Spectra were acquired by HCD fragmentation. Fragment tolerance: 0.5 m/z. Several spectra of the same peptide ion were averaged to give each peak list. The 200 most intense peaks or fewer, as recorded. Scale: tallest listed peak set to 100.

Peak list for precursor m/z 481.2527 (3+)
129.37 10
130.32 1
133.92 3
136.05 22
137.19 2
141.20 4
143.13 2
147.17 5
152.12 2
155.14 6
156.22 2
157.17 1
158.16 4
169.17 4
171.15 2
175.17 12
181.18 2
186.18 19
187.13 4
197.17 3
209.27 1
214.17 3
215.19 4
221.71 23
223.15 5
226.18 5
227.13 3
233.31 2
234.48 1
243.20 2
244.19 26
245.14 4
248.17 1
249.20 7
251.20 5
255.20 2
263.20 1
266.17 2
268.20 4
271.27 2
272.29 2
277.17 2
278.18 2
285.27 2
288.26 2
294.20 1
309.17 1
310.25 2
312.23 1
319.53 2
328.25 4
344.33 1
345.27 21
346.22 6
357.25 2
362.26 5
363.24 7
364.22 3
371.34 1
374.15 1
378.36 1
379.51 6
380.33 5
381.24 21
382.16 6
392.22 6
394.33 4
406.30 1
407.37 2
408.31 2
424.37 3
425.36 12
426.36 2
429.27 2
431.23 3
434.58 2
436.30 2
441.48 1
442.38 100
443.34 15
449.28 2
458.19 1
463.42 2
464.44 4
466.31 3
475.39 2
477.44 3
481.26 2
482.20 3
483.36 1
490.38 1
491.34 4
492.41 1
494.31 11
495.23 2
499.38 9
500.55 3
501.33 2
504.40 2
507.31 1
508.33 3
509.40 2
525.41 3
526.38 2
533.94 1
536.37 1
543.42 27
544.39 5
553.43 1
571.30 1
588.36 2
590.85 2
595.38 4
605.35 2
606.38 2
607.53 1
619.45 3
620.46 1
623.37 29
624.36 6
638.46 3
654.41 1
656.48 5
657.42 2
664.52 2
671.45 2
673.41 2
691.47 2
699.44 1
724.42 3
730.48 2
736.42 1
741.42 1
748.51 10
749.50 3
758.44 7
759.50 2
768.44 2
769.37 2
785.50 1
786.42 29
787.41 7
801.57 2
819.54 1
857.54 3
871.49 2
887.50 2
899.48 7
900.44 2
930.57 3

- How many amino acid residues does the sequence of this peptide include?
  Number of residues: 12.

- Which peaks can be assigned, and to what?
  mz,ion
442.38,y4
623.37,b5
786.42,b6
543.42,y5
244.19,b2
221.71,y4++
136.05,imm Y
345.27,y3
381.24,b3
443.34,y4 isotope
175.17,y1
425.36,y4-NH3
494.31,b4
363.24,b3-H2O
899.48,b7
787.41,b6 isotope
382.16,b3 isotope
624.36,b5 isotope
656.48,y6
544.39,y5 isotope
226.18,b2-H2O
424.37,y4-H2O
525.41,y5-H2O
288.26,y2
605.35,b5-H2O
657.42,y6 isotope
495.23,b4 isotope
900.44,b7 isotope
426.36,y4-NH3 isotope

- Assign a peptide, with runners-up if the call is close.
  DQHIEYLTPGLR, almost certain, 99%

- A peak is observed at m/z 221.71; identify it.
  It is y4++ at m/z 221.71: the last 4 residues (PGLR), charge 2+.